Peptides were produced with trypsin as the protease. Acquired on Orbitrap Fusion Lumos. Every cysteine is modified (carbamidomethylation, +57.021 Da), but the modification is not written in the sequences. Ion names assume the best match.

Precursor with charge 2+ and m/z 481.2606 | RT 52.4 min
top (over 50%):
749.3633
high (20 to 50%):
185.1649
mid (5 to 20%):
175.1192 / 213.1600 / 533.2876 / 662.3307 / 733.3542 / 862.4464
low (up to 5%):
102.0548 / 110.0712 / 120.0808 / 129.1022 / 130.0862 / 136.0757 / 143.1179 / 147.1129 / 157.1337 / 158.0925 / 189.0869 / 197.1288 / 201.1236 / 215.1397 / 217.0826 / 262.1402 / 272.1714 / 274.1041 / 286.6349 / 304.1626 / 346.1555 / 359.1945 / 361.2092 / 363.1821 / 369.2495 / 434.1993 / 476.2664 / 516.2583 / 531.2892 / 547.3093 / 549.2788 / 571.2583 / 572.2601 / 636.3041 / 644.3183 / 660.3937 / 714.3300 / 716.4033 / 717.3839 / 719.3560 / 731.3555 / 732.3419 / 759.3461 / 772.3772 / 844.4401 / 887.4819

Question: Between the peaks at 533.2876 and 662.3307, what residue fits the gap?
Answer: Gap: 129.0431 | Match: glutamate (E) | Residue mass: 129.0426

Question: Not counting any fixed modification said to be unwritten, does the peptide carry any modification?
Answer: No, nothing to report.

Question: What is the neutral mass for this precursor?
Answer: It comes to 960.507 Da, via (m/z − 1.00728) × 2.

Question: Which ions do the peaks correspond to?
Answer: 175.12 is y1 +R | 363.18 is y3 +GM | 476.27 is y4 +L | 533.29 is y5 +G | 662.33 is y6 +E | 749.36 is y7 +S | 862.45 is y8 +I | 213.16 is b2 +VI | 158.09 is y1-NH3 | 346.16 is y3-NH3 | 516.26 is y5-NH3 | 644.32 is y6-H2O | 731.36 is y7-H2O | 732.34 is y7-NH3 | 844.44 is y8-H2O | 185.16 is a2 | 189.09 is int(SE-CO) | 201.12 is int(IS) | 217.08 is int(SE) | 274.10 is int(SEG) | 102.05 is immonium E

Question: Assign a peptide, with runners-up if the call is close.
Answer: {"VISEGLGMR": "99%"}

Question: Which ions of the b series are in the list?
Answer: b2.

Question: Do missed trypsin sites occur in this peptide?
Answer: None present.

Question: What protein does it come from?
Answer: 3-hydroxyacyl-CoA dehydrogenase NAD binding domain-containing protein (g.22256, A0A1B6EMD7, Cuerna arida), residues 181 to 189.